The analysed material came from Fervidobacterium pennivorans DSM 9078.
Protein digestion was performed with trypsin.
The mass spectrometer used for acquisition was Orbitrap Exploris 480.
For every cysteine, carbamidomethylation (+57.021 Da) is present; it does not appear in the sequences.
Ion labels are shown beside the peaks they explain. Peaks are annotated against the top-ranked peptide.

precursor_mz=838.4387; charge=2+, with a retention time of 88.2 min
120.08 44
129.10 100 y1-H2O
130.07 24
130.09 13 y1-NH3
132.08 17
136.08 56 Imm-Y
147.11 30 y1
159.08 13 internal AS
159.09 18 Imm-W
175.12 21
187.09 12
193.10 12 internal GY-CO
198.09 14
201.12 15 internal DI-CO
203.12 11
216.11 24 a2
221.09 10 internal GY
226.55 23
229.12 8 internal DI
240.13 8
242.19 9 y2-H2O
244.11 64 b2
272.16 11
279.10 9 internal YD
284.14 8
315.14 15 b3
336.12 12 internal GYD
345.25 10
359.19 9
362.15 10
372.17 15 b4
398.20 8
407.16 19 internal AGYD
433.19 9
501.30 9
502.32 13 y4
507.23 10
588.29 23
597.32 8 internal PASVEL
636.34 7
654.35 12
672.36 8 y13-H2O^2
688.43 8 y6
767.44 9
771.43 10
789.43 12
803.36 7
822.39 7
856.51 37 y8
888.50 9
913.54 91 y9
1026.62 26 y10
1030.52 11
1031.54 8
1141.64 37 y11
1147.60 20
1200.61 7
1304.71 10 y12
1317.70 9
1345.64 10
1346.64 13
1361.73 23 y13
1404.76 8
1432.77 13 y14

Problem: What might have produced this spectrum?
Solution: {"GWAGYDIGPASVELIK": "99%"}

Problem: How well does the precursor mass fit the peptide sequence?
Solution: Calculation gives m/z 838.4381, hence an error of +0.7 ppm.

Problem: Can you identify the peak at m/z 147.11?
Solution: m/z 147.11 is assigned as y1, that is, the last residue (K), charge 1+.